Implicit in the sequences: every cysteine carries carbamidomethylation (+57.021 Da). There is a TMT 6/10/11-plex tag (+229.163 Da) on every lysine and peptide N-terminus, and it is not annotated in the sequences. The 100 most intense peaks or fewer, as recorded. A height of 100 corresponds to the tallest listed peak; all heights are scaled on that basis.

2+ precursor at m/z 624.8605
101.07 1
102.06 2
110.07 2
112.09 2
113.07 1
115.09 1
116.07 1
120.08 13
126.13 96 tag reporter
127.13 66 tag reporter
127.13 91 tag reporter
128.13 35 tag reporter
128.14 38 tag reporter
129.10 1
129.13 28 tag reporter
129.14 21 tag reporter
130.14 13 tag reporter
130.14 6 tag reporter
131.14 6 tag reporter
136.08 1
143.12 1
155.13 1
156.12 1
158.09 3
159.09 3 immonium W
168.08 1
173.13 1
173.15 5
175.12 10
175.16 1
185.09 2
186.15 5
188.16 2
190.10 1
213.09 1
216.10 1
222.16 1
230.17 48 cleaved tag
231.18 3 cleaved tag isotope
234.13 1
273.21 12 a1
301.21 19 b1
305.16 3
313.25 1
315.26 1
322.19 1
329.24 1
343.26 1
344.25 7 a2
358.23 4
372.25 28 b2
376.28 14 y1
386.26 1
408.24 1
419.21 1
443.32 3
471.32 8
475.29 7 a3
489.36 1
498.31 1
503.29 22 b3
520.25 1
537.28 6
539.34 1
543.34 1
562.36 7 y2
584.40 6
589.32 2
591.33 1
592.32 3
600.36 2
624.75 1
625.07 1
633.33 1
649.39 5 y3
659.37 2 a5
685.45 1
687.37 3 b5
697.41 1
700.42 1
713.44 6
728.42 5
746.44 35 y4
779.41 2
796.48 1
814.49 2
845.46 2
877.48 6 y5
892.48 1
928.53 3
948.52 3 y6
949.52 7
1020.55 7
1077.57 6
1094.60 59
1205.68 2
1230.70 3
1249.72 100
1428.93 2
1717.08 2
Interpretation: AAMPSWK (firm)
Calculated monoisotopic mass: 1247.7102 Da
Error: -3.0 ppm
Bond coverage: 6 of 6
Neutral mass: 1247.706 Da
Order taken from the database: none

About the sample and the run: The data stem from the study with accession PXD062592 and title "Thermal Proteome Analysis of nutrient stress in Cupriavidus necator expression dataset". Sample: Cupriavidus necator H16. Recorded for this sample: strain: H16; material: cells. The sample was digested using trypsin. For these measurements the instrument was Q Exactive. Fragments with a clear isotope pattern were recalculated as singly charged ions.